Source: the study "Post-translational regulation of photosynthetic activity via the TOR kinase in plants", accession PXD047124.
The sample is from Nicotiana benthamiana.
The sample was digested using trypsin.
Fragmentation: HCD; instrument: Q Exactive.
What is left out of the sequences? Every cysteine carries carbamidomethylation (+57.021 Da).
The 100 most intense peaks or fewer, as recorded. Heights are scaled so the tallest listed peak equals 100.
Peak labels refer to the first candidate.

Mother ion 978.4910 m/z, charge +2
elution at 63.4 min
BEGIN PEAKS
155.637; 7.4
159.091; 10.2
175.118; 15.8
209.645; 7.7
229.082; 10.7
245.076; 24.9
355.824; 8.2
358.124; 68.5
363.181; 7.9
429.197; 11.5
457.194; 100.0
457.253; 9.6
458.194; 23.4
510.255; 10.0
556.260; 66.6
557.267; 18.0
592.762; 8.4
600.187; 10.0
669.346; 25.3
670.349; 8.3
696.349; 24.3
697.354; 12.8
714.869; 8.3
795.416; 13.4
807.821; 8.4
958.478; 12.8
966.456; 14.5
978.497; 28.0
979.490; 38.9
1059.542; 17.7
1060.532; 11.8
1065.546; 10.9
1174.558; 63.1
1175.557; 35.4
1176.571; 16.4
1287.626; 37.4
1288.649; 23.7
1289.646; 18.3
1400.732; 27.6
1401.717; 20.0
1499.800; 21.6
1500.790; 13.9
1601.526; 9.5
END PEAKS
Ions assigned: 457.194 b4, 358.124 b3, 556.260 b5, 1174.558 y10, 1287.626 y11, 1175.557 y10 13C, 978.497 p^2+, 1400.732 y12, 669.346 b6, 245.076 int(DE), 696.349 y6, 458.194 b4 13C, 1499.800 y13, 557.267 b5 13C, 1059.542 y9, 175.118 y1, 1500.790 y13 13C, 795.416 y7, 958.478 y8, 697.354 y6 13C, 429.197 a4, 229.082 b2, 510.255 y4, 670.349 b6 13C, 363.181 y3
Peptide: [+42.0106]-ADEVVLLDTYVSVFGMR, very high
Modified residues: acetylation on the N-terminus | Chemical formula: C88H138N20O28S | Precursor error: -1.8 ppm | Explained intensity: 74% | Bond coverage: 13 of 16 | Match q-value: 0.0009 | Neutral mass: 1954.967 Da | Order not shown by the fragments: A1-D2, S12-V13, G15-M16